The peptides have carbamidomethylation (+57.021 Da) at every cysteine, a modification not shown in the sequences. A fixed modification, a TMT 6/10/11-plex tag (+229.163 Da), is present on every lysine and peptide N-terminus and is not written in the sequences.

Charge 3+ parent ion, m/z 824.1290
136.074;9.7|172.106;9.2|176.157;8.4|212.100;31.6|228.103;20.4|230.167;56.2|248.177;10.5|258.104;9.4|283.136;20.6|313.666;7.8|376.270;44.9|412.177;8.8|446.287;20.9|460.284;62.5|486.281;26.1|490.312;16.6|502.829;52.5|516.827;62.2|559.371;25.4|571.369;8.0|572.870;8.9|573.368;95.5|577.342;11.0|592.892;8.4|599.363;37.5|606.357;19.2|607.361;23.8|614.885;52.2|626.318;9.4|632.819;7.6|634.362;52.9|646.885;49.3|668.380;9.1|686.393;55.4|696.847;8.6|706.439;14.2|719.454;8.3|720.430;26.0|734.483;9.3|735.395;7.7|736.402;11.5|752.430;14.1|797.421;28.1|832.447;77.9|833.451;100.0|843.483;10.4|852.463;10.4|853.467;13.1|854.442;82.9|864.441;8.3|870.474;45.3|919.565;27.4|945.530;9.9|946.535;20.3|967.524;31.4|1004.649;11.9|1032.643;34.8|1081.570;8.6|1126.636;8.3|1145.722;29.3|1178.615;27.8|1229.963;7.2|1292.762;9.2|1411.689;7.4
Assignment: FKGQILM(+15.99)PNIGYGSNK 99%
PTMs: oxidation on M7
Chemical formula: C104[13C]12H187N24[15N]3O29S
Mass error: -15.0 ppm
Explained intensity: 49%
Order not shown by the fragments: F1-K2, G3-Q4
Matched peaks:
* 136.074 = imm(Y)
* 212.100 = internal PN
* 230.167 = intact tag
* 376.270 = y1
* 460.284 = b4++
* 490.312 = y2
* 516.827 = b5++
* 573.368 = b6++
* 577.342 = y3
* 634.362 = y4
* 646.885 = b7++
* 734.483 = b2
* 752.430 = b9++
* 797.421 = y5
* 854.442 = y6
* 919.565 = b4
* 967.524 = y7
* 1004.649 = a5
* 1032.643 = b5
* 1081.570 = y8
* 1145.722 = b6
* 1178.615 = y9
* 1292.762 = b7
Probably mixed in: QQLSPSPGQEAGILPETEK, charge 3, m/z 823.11; its peaks: b2 486.281, b3 599.363, y3 606.357, b4 686.393, y4 735.395, y5 832.447, b6 870.474, y6 945.530

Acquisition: Biological source: Mus musculus. Proteolytic enzyme: trypsin. Run on Orbitrap Exploris 240, fragmented with HCD.